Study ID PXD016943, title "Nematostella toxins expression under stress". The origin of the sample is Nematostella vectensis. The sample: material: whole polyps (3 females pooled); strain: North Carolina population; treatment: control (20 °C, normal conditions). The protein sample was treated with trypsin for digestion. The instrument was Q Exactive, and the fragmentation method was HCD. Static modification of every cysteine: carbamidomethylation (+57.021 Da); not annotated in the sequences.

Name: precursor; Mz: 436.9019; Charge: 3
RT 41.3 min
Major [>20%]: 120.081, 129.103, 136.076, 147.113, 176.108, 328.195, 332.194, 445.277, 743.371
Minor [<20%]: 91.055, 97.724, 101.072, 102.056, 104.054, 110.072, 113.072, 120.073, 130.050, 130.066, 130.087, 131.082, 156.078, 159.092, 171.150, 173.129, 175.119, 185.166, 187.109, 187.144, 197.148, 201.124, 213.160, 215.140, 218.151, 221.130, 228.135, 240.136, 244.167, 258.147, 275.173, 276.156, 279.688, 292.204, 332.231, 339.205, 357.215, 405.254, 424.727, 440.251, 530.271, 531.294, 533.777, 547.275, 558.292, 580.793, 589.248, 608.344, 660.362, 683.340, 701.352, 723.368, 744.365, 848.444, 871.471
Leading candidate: EKVTQDYLGGAK (99%)
Mods: none | Formula: C57H93N15O20 | Calculated monoisotopic mass: 1307.6721 Da | Intensity explained: 45% | Backbone bonds with an ion: 9 of 11 | From protein: Propionyl-CoA carboxylase beta chain, mitochondrial (NEMVEDRAFT_v1g188859, A7SED5) | Taxon: Nematostella vectensis | Measured neutral mass: 1307.684 Da | Order not fixed by the main ion series: E1-K2, T4-Q5
Labelled peaks: {"101.072": "imm Q", "102.056": "a1", "129.103": "y1-H2O", "130.087": "y1-NH3", "136.076": "imm Y", "147.113": "y1", "201.124": "y2-NH3", "218.151": "y2", "228.135": "int(LGG)", "240.136": "b2-H2O", "258.147": "b2", "275.173": "y3", "332.194": "y4", "339.205": "b3-H2O", "357.215": "b3", "440.251": "b4-H2O", "445.277": "y5", "608.344": "y6", "683.340": "b6-H2O", "701.352": "b6", "723.368": "y7"}